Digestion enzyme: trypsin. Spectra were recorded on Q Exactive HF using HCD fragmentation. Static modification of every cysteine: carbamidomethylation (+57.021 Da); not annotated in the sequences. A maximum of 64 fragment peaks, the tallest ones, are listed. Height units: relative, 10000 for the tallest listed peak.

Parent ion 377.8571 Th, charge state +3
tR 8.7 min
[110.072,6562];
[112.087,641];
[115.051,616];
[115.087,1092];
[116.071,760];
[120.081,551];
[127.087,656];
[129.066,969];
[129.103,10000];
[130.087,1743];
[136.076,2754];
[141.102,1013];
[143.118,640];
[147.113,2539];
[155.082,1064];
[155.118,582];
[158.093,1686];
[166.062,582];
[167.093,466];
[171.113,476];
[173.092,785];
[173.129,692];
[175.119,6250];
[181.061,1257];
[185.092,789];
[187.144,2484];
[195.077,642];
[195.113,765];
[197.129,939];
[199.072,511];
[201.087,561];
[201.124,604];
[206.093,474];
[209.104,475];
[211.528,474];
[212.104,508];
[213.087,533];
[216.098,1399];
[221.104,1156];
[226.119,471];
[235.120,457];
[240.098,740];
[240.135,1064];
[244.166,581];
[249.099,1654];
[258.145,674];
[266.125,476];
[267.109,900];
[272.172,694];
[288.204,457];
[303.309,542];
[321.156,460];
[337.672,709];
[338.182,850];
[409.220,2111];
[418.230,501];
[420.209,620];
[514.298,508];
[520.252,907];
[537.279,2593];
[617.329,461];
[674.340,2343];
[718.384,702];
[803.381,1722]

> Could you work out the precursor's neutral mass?
Taking the proton mass 1.00728 off the m/z and then multiplying by 3 gives 1130.549 Da.

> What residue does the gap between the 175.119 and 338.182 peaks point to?
The spacing of 163.063 matches tyrosine (Y), whose residue mass is 163.063.

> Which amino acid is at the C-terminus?
That is arginine (R).

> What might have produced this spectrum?
1) LSQEHQAYR, probability 99%

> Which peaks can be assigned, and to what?
175.119 y1, 338.182 y2, 409.220 y3, 537.279 y4, 674.340 y5, 337.672 y5^2, 803.381 y6, 201.124 b2, 158.093 y1-17, 321.156 y2-17, 520.252 y4-17, 173.129 a2, 110.072 immonium H, 112.087 immonium R-17, 136.076 immonium Y